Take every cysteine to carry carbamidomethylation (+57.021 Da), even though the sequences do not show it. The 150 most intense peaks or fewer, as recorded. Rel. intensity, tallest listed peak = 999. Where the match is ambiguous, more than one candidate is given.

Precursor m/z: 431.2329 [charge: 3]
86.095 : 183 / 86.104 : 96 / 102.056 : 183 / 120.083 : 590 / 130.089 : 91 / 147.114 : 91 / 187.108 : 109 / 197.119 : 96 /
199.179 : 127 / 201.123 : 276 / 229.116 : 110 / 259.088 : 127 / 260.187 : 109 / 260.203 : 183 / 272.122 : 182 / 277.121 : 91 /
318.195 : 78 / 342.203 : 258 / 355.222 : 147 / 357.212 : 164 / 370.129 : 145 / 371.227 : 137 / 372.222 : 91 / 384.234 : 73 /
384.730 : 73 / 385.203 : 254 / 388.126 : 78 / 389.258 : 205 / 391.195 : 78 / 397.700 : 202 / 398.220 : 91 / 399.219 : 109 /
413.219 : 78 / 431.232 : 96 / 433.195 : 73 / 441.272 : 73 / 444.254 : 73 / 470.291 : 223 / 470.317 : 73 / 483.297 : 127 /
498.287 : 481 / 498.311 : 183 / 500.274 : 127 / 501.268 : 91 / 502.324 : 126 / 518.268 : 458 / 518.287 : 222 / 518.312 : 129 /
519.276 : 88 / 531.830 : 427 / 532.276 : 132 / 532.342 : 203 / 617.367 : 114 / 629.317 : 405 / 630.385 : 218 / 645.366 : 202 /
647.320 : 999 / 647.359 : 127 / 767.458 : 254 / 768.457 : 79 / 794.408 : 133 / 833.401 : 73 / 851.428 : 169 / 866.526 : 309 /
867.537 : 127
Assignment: ILDVGFEEELK, probability 99%
Mods: none; Molecular formula: C59H94N12O20; Cleavages seen: 7 of 10; Source protein: ATP-dependent RNA helicase DDX18 (DDX18, Q9NVP1); Location: 338-348; Species: Homo sapiens; Precursor neutral mass: 1290.677 Da; Order not shown by the fragments: I1-D3
Explained peaks:
mz,ion
86.10,imm. L/I
102.06,imm. E
120.08,imm. F
130.09,y1-NH3
147.11,y1
199.18,a2
260.20,y2
277.12,internal-FE
342.20,b3
371.23,y3-H2O
372.22,y3-NH3
397.70,y6^2
431.23,parent^3
441.27,b4
498.29,b5
500.27,y4-H2O
501.27,y4-NH3
518.29,y4
617.37,a6
629.32,y5-H2O
645.37,b6
647.32,y5
794.41,y6
833.40,y7-H2O
851.43,y7

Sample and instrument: The analysed material came from Homo sapiens. Recorded for this sample: material: induced pluripotent stem cells; strain: 32R1-P32. Proteolysis: trypsin. The mass spectrometer used for acquisition was TripleTOF 5600.